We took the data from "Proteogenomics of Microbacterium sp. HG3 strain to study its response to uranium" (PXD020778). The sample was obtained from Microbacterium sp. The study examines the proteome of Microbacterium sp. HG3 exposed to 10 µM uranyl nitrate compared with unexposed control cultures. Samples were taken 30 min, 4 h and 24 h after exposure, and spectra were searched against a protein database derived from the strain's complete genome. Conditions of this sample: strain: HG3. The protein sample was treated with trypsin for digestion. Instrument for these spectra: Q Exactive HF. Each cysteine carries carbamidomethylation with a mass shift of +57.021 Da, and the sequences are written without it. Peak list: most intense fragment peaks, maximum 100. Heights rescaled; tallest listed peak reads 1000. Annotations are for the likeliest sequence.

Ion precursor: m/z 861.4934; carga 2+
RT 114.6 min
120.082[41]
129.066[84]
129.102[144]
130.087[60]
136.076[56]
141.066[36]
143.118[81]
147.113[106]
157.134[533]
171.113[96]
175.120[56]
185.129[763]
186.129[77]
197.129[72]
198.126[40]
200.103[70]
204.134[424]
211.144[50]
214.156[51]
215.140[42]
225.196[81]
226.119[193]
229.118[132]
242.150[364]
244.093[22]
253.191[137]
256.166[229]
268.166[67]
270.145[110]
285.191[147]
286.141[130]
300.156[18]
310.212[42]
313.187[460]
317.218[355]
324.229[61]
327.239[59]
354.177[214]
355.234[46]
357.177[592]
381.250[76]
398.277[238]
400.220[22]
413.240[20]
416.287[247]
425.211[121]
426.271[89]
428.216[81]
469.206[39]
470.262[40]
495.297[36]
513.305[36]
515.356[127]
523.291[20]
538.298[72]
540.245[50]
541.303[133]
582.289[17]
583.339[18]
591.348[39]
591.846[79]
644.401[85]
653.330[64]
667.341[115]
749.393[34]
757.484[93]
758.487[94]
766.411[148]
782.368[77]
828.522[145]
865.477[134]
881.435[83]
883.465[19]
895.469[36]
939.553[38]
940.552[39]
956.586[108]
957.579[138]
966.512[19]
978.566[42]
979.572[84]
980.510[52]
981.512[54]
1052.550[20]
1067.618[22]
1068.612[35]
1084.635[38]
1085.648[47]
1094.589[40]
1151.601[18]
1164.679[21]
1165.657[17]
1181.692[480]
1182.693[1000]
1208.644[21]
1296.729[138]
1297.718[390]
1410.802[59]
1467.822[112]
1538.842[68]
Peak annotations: 147.113: y1, 204.134: y2, 317.218: y3, 416.287: y4, 515.356: y5, 644.401: y6, 757.484: y7, 828.522: y8, 956.586: y9, 1084.635: y10, 1181.692: y11, 591.348: y11++, 1296.729: y12, 185.129: b2, 256.166: b3, 313.187: b4, 426.271: b5, 541.303: b6, 766.411: b8, 129.102: y1-H2O, 130.087: y1-NH3, 398.277: y4-H2O, 939.553: y9-NH3, 1067.618: y10-NH3, 523.291: b6-H2O, 157.134: a2, 285.191: a4, 513.305: a6, 129.066: internal AG, 143.118: internal GL-CO, 171.113: internal GL, 198.126: internal PQ-CO, 200.103: internal QA, 226.119: internal PQ, 229.118: internal LD, 242.150: internal LAG, 286.141: internal GLD, 354.177: internal PQQ, 355.234: internal LAGL, 357.177: internal AGLD, 413.240: internal ALEV, 469.206: internal DPQQ, 538.298: internal PQQAL, 667.341: internal PQQALE, 940.552: y9-NH3 13C
Best hit: ALAGLDPQQALEVVLGK
P(correct): 0.99
Intensity explained: 64%
Bonds covered: 15 of 16
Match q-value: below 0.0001
Order taken from the database: A1-L2